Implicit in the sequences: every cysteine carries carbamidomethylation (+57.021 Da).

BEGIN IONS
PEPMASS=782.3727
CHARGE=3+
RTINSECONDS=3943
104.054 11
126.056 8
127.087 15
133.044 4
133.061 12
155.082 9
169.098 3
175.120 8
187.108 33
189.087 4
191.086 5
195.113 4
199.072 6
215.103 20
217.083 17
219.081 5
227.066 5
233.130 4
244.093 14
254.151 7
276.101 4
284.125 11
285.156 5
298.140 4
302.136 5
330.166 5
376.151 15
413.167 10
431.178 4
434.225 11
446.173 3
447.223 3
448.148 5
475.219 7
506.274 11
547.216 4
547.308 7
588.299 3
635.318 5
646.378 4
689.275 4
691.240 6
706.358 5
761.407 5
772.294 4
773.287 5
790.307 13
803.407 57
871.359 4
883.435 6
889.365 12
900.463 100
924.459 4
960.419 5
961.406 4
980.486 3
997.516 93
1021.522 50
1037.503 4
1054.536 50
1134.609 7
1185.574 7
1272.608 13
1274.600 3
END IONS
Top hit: DQTGCEVVAISMGPPPAESMLR
Match confidence: 0.99
Also possible: none in contention
Formula: C97H161N27O34S3 | Precursor error: +4.3 ppm | Backbone bonds with an ion: 15 of 21 | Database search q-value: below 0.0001
Ion assignments: {"175.120": "y(1)+", "506.274": "y(4)+", "635.318": "y(5)+", "706.358": "y(6)+", "803.407": "y(7)+", "900.463": "y(8)+", "997.516": "y(9)+", "1054.536": "y(10)+", "1185.574": "y(11)+", "1272.608": "y(12)+", "244.093": "b(2)+", "691.240": "b(6)+", "790.307": "b(7)+", "889.365": "b(8)+", "960.419": "b(9)+", "883.435": "y(8)-NH3+", "980.486": "y(9)-NH3+", "1037.503": "y(10)-NH3+", "227.066": "b(2)-NH3+", "772.294": "b(7)-H2O+", "773.287": "b(7)-NH3+", "871.359": "b(8)-H2O+", "127.087": "int(GP-CO)", "155.082": "int(GP)", "169.098": "int(PA)", "189.087": "int(ES-CO)", "191.086": "int(SM-CO)", "195.113": "int(PP)", "199.072": "int(ES-H2O)", "217.083": "int(ES)", "219.081": "int(SM)", "276.101": "int(SMG)", "298.140": "int(PAE)", "446.173": "int(GCEV)", "448.148": "int(TGCE)", "104.054": "imm(M)", "133.044": "imm(C(cam))"}
Probable co-eluting peptide: DVSELPYDVLTGEK, charge 2, m/z 782.89; its peaks: b(2)+ 215.103, b(3)+ 302.136, b(4)+ 431.178, y(4)+ 434.225, y(5)+ 547.308, y(6)+ 646.378, y(7)+ 761.407, y(9)+ 1021.522, y(10)+ 1134.609

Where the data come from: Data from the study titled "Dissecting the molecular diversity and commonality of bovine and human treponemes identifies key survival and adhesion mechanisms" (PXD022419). Sample details: material: cell pellet. Digestion enzyme: trypsin. Instrument of acquisition: Q Exactive.